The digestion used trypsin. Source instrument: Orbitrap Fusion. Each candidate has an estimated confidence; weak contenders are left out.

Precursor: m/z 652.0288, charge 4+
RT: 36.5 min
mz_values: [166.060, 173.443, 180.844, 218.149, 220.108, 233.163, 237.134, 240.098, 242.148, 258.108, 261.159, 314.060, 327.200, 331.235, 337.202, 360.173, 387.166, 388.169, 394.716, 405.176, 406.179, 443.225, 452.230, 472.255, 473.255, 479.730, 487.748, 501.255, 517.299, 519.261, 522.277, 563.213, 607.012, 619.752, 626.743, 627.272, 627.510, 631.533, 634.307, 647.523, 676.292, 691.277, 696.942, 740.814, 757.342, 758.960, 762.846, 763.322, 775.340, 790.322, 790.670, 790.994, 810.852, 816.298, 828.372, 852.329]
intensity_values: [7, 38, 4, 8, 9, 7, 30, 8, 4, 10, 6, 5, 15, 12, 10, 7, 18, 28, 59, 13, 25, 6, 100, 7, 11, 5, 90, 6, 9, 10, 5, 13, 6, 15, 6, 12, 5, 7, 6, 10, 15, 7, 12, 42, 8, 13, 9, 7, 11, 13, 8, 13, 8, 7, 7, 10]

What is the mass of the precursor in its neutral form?
The neutral mass is 2604.086 Da, from (m/z − 1.00728) × 4.

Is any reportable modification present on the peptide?
Yes, list carboxymethylation on C5, carboxymethylation on C6 and trioxidation on C13.

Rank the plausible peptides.
VHKEC[Carboxymethyl]C[Carboxymethyl]HGDLLEC[Trioxidation]ADDRADLAK
Confidence: high, 85%
Other contenders: anything else [very low, 15%]

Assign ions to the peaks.
218.149 y2, 237.134 b2, 331.235 y3, 337.202 y6 2+, 394.716 y7 2+, 443.225 y8-H2O 2+, 452.230 y8 2+, 487.748 y9 2+, 517.299 y5, 563.213 b9 2+, 619.752 b10 2+, 647.523 p-H2O 4+, 676.292 b11 2+, 696.942 b17 3+, 740.814 b12 2+, 758.960 b19 3+, 790.322 y20 3+, 816.298 b6

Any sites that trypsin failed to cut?
Yes; the enzyme missed 2, after K3 and R17.

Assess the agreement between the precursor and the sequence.
Expected m/z 652.0295; deviation -1.1 ppm.

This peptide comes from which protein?
Albumin (ALB, P02769, Bos taurus), residues 264 to 285.